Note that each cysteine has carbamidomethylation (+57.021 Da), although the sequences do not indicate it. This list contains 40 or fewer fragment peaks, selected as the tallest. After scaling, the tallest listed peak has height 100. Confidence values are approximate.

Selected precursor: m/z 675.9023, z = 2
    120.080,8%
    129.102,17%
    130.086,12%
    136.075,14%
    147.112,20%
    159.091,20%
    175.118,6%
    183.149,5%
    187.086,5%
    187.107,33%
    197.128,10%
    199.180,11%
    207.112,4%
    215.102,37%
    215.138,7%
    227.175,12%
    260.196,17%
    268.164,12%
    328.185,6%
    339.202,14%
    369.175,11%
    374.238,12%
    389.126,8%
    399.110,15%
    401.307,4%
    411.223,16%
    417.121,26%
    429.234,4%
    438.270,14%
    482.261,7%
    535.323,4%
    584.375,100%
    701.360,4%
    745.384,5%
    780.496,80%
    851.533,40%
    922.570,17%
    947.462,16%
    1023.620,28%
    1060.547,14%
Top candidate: DVITAAPVPIGAVK, 99%
Mods: none
Chemical formula: C62H107N15O18
Theoretical neutral mass: 1349.7919 Da
Mass error: -1.3 ppm
Cleavages seen: 8 of 13
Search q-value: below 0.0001
From protein: non-specific serine/threonine protein kinase (A0A3Q0KCJ4)
Residues: 570-583
Species: Schistosoma mansoni
Observed mass: 1349.790 Da
Order not shown by the fragments: D1-V2, P7-V8, P9-I10, G11-V13
Labelled peaks: y1-H2O+ = 129.102, y1-NH3+ = 130.086, y1+ = 147.112, a2+ = 187.107, int PV = 197.128, b2+ = 215.102, int IT = 215.138, int APV = 268.164, b3+ = 328.185, int AAPV = 339.202, y4+ = 374.238, b4-H2O+ = 411.223, b4+ = 429.234, int PIGAV = 438.270, b5-H2O+ = 482.261, int PVPIGA = 535.323, y6+ = 584.375, y8+ = 780.496, y9+ = 851.533, y10+ = 922.570, y11+ = 1023.620

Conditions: The sample derives from Schistosoma mansoni. Proteins were proteolysed with trypsin. Data acquired on Q Exactive HF.